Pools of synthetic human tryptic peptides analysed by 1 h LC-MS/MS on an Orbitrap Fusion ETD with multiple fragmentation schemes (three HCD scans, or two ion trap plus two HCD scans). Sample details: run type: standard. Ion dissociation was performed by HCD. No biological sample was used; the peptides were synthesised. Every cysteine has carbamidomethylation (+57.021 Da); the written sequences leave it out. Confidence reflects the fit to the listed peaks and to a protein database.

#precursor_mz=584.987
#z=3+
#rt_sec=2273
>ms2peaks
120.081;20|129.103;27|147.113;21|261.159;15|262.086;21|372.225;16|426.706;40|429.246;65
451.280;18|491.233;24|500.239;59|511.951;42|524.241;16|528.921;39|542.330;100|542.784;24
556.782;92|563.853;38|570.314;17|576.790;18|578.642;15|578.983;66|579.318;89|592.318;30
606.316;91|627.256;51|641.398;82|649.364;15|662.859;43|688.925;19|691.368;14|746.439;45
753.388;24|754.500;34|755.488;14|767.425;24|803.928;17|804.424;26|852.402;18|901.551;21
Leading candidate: TCDHLPKFLVIGPQK
Posterior probability: 99%
PTMs: only the fixed ones
Intensity explained: 79%
Backbone bonds with an ion: 10 of 14
Neutral mass: 1751.939 Da
Stretches of unproven order: T1-C2, H4-L5, P6-K7, P13-Q14
Explained peaks: 120.08: imm F | 129.10: y1-H2O | 147.11: y1 | 261.16: internal FL | 262.09: b2 | 372.23: y3 | 426.71: b7^2+ | 429.25: y4 | 451.28: y8^2+ | 491.23: b8-H2O^2+ | 500.24: b8^2+ | 542.33: y5 | 556.78: b9^2+ | 563.85: y10^2+ | 578.98: precursor-H2O^3+ | 579.32: precursor-NH3^3+ | 606.32: b10^2+ | 627.26: b5 | 641.40: y6 | 662.86: b11^2+ | 688.93: y12^2+ | 691.37: b12^2+ | 746.44: y13^2+ | 803.93: b14^2+ | 804.42: b14^2+ 13C | 852.40: b7 | 901.55: y8